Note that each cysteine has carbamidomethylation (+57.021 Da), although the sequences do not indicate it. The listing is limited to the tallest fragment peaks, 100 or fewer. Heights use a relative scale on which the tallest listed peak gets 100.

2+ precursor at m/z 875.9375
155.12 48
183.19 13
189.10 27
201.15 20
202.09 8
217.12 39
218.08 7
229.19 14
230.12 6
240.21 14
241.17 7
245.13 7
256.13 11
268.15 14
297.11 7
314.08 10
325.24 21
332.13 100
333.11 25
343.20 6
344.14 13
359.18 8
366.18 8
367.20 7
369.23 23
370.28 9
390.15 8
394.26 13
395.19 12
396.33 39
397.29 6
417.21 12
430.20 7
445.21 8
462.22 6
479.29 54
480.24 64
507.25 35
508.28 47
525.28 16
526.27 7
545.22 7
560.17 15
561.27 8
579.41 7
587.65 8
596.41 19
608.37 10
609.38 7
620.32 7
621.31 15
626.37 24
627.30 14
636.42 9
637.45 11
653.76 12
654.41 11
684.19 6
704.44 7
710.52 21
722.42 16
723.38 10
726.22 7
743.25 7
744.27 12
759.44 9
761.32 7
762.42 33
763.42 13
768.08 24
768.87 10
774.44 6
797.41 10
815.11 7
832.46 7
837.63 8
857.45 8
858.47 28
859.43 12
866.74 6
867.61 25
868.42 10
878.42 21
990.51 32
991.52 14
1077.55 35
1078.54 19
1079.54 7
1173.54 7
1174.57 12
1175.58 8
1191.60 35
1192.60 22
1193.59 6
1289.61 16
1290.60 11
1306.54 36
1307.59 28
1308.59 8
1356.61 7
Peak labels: 155.12 y1, 189.10 a2, 217.12 b2, 268.15 y2, 314.08 b3-18, 325.24 y3, 332.13 b3, 396.33 y4, 397.29 y4 M+1, 417.21 a4, 430.20 y8-18^2, 445.21 b4, 507.25 y5-18, 508.28 y5-17, 525.28 y5, 526.27 y5 M+1, 560.17 b5, 596.41 y11^2, 608.37 y6-18, 626.37 y6, 653.76 y12^2, 710.52 y13^2, 743.25 b7-18, 744.27 b7-17, 761.32 b7, 762.42 y7, 763.42 y7 M+1, 768.08 y14^2, 832.46 y15^2, 857.45 b8-17, 990.51 y9, 991.52 y9 M+1, 1077.55 y10, 1078.54 y10 M+1, 1173.54 y11-18, 1191.60 y11, 1192.60 y11 M+1, 1289.61 y12-17, 1290.60 y12-17 M+1, 1306.54 y12, 1307.59 y12 M+1
Rank 1: SEDLDNSIDK[+8.0142]TEAGIK[+8.0142]
Posterior probability: 99%
Also possible: -
Elemental formula: C59[13C]12H119N15[15N]4O31; Mass error: +0.1 ppm; Share of listed intensity explained: 56%; From protein: Structural maintenance of chromosomes protein 3 (SMC3, Q9UQE7); Residues: 880-895; Neutral mass: 1749.860 Da

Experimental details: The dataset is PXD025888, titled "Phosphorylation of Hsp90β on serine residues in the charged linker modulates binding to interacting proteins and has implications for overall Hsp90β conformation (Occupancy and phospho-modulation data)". Sample organism: Homo sapiens. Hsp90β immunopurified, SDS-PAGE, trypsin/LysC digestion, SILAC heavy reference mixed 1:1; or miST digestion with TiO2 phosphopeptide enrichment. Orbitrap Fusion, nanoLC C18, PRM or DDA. Recorded on Orbitrap Fusion. Expect fragment mass errors of up to 0.5 m/z.